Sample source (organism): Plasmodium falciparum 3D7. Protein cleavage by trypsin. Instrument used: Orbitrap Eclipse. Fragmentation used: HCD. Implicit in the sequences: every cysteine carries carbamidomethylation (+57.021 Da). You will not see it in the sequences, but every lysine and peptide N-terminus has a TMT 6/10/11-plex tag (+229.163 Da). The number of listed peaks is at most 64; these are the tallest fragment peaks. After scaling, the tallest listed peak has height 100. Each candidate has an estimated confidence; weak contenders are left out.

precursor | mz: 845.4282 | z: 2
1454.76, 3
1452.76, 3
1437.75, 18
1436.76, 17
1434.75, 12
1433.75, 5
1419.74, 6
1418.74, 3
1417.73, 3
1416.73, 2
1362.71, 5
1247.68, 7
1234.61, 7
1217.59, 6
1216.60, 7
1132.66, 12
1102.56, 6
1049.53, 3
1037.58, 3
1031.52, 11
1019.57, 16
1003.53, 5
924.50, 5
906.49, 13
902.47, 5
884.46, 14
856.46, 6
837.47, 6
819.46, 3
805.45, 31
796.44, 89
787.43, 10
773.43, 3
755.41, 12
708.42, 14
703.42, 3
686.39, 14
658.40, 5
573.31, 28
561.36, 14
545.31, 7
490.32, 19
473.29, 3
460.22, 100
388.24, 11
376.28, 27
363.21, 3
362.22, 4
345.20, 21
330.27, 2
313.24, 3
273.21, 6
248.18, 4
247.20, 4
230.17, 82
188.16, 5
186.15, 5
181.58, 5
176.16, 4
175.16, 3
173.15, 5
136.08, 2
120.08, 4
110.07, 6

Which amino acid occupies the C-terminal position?
Lysine, i.e. K.

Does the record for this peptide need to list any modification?
Yes, the peptide has phosphorylation on S5.

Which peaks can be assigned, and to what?
- y1 +K, 376.28
- y2 +N, 490.32
- y3 +A, 561.36
- y4 +F, 708.42
- y5 +E, 837.47
- b1 +D, 345.20
- b2 +D, 460.22
- b3 +I, 573.31
- b4 +L, 686.39
- y2-NH3, 473.29
- y5-H2O, 819.46
- y6-H3PO4, 906.49
- y7-H3PO4, 1019.57
- y8-H3PO4, 1132.66
- y9-H3PO4, 1247.68
- b5-H3PO4, 755.41
- b6-H3PO4, 884.46
- b7-H3PO4, 1031.52
- b8-H3PO4, 1102.56
- b9-H3PO4, 1216.60
- a3, 545.31
- a4, 658.40
- precursor-H3PO4²⁺, 796.44
- F immonium, 120.08
- intact tag, 230.17

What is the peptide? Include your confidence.
DDILS[Phospho]EFANK (prob. 99%)

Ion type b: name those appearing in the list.
b1, b2, b3 and b4.

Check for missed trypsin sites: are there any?
It has none.